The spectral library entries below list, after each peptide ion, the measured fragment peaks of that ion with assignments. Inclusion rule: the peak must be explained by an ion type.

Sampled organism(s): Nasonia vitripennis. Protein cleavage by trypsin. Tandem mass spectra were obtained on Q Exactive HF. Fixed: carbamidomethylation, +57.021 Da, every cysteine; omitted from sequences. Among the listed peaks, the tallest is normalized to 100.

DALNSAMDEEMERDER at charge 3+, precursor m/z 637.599
> 157.133 = 17 <internal AL-28>
> 159.076 = 52 <a2>
> 175.119 = 22 <y1>
> 185.128 = 17 <internal AL>
> 187.071 = 50 <b2>
> 202.083 = 6 <internal NS>
> 228.134 = 14 <internal LN>
> 272.160 = 8 <a3>
> 282.144 = 6 <b3-18>
> 300.154 = 12 <b3>
> 304.161 = 99 <y2>
> 418.189 = 5 <y6^2>
> 547.231 = 33 <y8^2>
> 575.293 = 6 <y4>
> 670.264 = 30 <y10^2>
> 705.782 = 32 <y11^2>
> 749.299 = 68 <y12^2>
> 797.311 = 12 <y13-18^2>
> 797.809 = 37 <y13-17^2>
> 806.321 = 100 <y13^2>
> 854.350 = 16 <y14-17^2>
> 862.863 = 30 <y14^2>
> 1191.461 = 6 <y9-17>
Probability correct: 99%

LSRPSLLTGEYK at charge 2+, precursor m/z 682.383
> 102.055 = 5 <immonium E>
> 129.102 = 38 <y1-18>
> 130.086 = 19 <y1-17>
> 136.075 = 45 <immonium Y>
> 147.112 = 46 <y1>
> 159.076 = 2 <internal TG>
> 173.129 = 2 <a2>
> 187.071 = 5 <internal GE>
> 199.180 = 2 <internal LL-28>
> 201.124 = 2 <b2>
> 227.174 = 2 <internal LL>
> 288.118 = 3 <internal TGE>
> 292.165 = 7 <y2-18>
> 310.175 = 72 <y2>
> 357.224 = 20 <b3>
> 421.210 = 3 <y3-18>
> 434.763 = 2 <b8^2>
> 439.217 = 2 <y3>
> 454.273 = 2 <b4>
> 496.238 = 13 <y4>
> 504.273 = 2 <y9^2>
> 527.798 = 5 <b10^2>
> 597.286 = 11 <y5>
> 626.399 = 2 <a6>
> 654.392 = 8 <b6>
> 673.380 = 16 <precursor-18^2>
> 710.368 = 5 <y6>
> 739.476 = 3 <a7>
> 767.481 = 18 <b7>
> 868.524 = 14 <b8>
> 925.544 = 14 <b9>
> 1007.538 = 19 <y9>
> 1026.592 = 19 <a10>
> 1054.586 = 100 <b10>
> 1189.654 = 13 <a11>
> 1217.651 = 29 <b11>
Probability correct: 99%

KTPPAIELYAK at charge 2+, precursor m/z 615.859
> 86.097 = 43 <immonium L/I>
> 101.108 = 3 <a1>
> 102.055 = 6 <immonium E>
> 129.102 = 70 <y1-18>
> 130.086 = 8 <y1-17>
> 136.076 = 11 <immonium Y>
> 147.113 = 17 <y1>
> 157.134 = 3 <internal AI-28>
> 169.097 = 3 <internal PA>
> 171.113 = 5 <internal TP-28>
> 185.128 = 5 <internal AI>
> 199.108 = 3 <internal TP>
> 201.123 = 5 <y2-17>
> 212.139 = 6 <b2-18>
> 215.139 = 5 <internal IE-28>
> 218.150 = 6 <y2>
> 230.150 = 8 <b2>
> 243.133 = 7 <internal IE>
> 356.219 = 6 <internal IEL>
> 452.760 = 15 <y8^2>
> 501.287 = 100 <y9^2>
> 621.359 = 4 <internal PPAIEL>
> 807.462 = 5 <y7>
> 904.511 = 19 <y8>
> 1001.566 = 30 <y9>
> 1102.612 = 5 <y10>
Probability correct: 99%